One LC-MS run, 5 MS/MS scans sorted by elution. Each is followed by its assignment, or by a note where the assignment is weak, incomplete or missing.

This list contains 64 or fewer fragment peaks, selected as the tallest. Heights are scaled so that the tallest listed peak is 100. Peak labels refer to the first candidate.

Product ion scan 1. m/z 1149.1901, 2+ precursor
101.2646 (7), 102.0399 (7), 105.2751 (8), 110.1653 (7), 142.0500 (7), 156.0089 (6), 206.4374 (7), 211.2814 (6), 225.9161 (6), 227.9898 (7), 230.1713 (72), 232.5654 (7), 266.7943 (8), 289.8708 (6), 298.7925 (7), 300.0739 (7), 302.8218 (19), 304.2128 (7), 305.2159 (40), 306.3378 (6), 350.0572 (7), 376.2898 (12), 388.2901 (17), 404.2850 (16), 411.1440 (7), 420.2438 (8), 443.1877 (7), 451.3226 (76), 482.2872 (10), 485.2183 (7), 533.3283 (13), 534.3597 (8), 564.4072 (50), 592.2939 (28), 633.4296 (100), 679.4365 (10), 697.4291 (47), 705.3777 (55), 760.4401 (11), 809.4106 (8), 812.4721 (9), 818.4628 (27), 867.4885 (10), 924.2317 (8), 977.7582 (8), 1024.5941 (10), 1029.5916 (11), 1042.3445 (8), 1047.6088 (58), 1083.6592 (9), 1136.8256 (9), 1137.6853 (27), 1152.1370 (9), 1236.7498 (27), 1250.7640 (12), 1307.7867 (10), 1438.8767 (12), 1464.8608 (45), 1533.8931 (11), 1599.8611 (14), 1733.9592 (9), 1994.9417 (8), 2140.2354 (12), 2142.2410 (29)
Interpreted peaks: 451.3226 (y1 +K[+304.2071]) | 564.4072 (y2 +I) | 679.4365 (y3 +D) | 1047.6088 (y7) | 404.2850 (b1 +[+304.2071]-V) | 533.3283 (b2 +E) | 705.3777 (b4 +GD) | 818.4628 (b5 +L) | 1250.7640 (b6 +K[+304.2071]) | 1307.7867 (b7 +G) | 760.4401 (b9²⁺ +PD) | 1733.9592 (b11 +VD) | 867.4885 (b11²⁺) | 1029.5916 (y7-H2O) | 376.2898 (a1) | 305.2159 (tag ion)
First choice: [+304.2071]-VEGDLK[+304.2071]GPDVDIK[+304.2071] - 99%
Calculated monoisotopic mass: 2296.3460 Da | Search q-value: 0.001 | Taxon: Mus musculus | Stretches of unproven order: G3-D4, P8-D9

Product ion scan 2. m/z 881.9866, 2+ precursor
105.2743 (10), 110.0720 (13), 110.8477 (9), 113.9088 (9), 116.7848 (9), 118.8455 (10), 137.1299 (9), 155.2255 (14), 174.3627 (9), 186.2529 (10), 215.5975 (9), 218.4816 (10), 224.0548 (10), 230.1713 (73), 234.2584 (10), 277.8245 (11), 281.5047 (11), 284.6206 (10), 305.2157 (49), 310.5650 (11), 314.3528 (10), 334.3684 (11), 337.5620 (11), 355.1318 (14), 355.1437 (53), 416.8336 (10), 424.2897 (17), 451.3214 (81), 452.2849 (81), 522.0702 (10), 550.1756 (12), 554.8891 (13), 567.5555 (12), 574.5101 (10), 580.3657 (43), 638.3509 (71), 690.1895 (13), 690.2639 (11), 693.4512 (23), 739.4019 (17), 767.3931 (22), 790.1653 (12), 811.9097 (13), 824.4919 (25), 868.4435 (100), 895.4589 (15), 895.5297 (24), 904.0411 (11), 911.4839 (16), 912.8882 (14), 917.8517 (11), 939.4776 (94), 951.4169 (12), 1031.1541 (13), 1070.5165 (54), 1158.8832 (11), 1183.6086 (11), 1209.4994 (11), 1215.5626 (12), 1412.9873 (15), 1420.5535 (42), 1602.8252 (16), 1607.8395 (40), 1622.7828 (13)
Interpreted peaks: 451.3214 (y1 +K[+304.2071]) | 580.3657 (y2 +E) | 693.4512 (y3 +L) | 824.4919 (y4 +M) | 895.5297 (y5 +A) | 452.2849 (b1 +[+304.2071]-F) | 638.3509 (b3 +AD) | 767.3931 (b4 +E) | 868.4435 (b5 +T) | 939.4776 (b6 +A) | 1070.5165 (b7 +M) | 1183.6086 (b8 +L) | 424.2897 (a1) | 739.4019 (a4) | 911.4839 (a6) | 305.2157 (tag ion)
First choice: [+304.2071]-FADETAMLEK[+304.2071] - 99%
Calculated monoisotopic mass: 1761.9468 Da | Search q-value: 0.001 | Taxon: Mus musculus | Stretches of unproven order: A2-D3

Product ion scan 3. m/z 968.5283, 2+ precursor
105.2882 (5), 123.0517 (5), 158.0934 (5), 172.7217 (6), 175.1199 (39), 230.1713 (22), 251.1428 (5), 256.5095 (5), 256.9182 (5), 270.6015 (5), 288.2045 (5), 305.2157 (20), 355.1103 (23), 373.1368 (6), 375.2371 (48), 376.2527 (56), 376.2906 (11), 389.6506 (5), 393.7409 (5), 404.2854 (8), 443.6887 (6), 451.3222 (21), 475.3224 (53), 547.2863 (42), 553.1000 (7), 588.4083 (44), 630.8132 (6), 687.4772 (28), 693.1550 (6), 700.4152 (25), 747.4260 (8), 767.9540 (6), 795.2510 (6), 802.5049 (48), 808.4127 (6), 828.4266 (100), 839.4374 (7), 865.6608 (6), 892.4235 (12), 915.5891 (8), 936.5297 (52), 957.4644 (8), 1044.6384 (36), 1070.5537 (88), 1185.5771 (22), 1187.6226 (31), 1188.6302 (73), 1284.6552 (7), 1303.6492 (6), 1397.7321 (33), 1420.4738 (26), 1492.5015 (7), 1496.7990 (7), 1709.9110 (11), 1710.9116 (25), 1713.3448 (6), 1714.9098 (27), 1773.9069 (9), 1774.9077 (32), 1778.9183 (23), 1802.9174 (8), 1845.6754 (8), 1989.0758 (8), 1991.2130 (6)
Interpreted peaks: 175.1199 (y1 +R) | 288.2045 (y2 +I) | 375.2371 (y3 +S) | 892.4235 (y8) | 376.2527 (b1 +[+304.2071]-A) | 475.3224 (b2 +V) | 588.4083 (b3 +L) | 687.4772 (b4 +V) | 802.5049 (b5 +D) | 915.5891 (b6 +L) | 1044.6384 (b7 +E) | 158.0934 (y1-NH3) | 828.4266 (y8-CH4SO) | 957.4644 (y9-CH4SO) | 1070.5537 (y10-CH4SO) | 1185.5771 (y11-CH4SO) | 1284.6552 (y12-CH4SO) | 1397.7321 (y13-CH4SO) | 1496.7990 (y14-CH4SO) | 936.5297 (precursor-CH4SO²⁺) | 305.2157 (tag ion)
First choice: [+304.2071]-AVLVDLEPGTM[+15.9949]DSIR - 98%
Calculated monoisotopic mass: 1935.0308 Da | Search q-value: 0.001 | Taxon: Mus musculus | Stretches of unproven order: P8-D12

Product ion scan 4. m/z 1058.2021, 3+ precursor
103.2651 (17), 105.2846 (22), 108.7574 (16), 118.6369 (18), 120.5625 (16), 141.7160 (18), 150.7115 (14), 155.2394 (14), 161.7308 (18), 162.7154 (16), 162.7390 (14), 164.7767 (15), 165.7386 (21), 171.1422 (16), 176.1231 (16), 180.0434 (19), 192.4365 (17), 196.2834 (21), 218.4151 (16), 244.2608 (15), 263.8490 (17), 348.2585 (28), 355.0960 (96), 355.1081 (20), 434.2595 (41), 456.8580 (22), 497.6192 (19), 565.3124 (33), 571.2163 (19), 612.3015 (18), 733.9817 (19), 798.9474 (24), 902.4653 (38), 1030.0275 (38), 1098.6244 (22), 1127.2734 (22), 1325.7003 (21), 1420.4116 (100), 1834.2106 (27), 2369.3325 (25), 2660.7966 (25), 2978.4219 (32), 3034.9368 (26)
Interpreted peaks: 565.3124 (y5) | 1030.0275 (y16²⁺) | 434.2595 (b1 +[+304.2071]-E) | 902.4653 (b5)
First choice: [+304.2071]-EYTGFPDPYDELNSGK[+304.2071]GEGVAYR - 60% or other - 40%

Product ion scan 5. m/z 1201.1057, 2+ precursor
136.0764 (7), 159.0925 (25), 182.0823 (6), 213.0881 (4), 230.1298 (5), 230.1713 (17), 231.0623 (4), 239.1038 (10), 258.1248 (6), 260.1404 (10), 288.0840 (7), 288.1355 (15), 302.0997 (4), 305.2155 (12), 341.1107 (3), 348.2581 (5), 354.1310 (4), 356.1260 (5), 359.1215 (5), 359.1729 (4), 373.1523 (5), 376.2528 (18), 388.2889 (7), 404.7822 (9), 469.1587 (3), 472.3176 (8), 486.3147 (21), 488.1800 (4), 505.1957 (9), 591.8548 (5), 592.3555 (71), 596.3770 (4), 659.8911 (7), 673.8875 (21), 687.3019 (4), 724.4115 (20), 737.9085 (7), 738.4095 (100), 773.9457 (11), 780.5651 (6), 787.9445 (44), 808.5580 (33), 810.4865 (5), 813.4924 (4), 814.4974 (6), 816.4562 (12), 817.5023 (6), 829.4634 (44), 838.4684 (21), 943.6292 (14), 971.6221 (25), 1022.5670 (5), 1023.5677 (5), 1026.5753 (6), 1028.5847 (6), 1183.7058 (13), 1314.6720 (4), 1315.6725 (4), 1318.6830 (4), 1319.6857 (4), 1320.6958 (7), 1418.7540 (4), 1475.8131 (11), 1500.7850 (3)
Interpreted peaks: 182.0823 (y1 +Y) | 239.1038 (y2 +G) | 354.1310 (y3 +D) | 469.1587 (y4 +D) | 376.2528 (b1 +[+304.2071]-A) | 808.5580 (b2 +K[+304.2071]) | 971.6221 (b3 +Y) | 1183.7058 (b5 +PD) | 1475.8131 (b7 +YE) | 738.4095 (b7²⁺) | 787.9445 (b8²⁺ +V) | 838.4684 (b9²⁺ +T) | 829.4634 (b9-H2O²⁺) | 348.2581 (a1) | 780.5651 (a2) | 943.6292 (a3) | 213.0881 (int. PD) | 230.1298 (int. WA-CO) | 231.0623 (int. DD) | 258.1248 (int. WA) | 260.1404 (int. TW-CO) | 288.0840 (int. DDG) | 288.1355 (int. TW) | 302.0997 (int. ADD) | 359.1215 (int. ADDG) | 359.1729 (int. TWA) | 373.1523 (int. WAD) | 488.1800 (int. WADD) | 505.1957 (int. PDYE) | 596.3770 (int. K[+304.2071]Y) | 136.0764 (imm(Y)) | 159.0925 (imm(W)) | 305.2155 (tag ion)
First choice: [+304.2071]-AK[+304.2071]YPDYEVTWADDGY - 99%
Calculated monoisotopic mass: 2400.1771 Da | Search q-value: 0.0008 | Taxon: Mus musculus | Stretches of unproven order: P4-D5, Y6-E7, W10-A11

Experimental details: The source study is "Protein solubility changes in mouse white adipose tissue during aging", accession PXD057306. Species sampled: Mus musculus. The study examines how protein solubility (the insoluble proteome) changes in mouse white adipose tissue with aging. Soluble and insoluble tissue fractions were labeled with 18-plex TMT, pooled into one mix, and analyzed as a series of basic pH reverse phase fractions. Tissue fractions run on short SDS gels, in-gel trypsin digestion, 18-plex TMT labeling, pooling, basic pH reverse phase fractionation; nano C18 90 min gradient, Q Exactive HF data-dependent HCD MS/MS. Sample conditions: run type: fraction series; material: white adipose tissue; fraction: basic pH reverse phase fraction 26. Proteins were digested with trypsin. The instrument was Q Exactive HF, and the fragmentation method was HCD.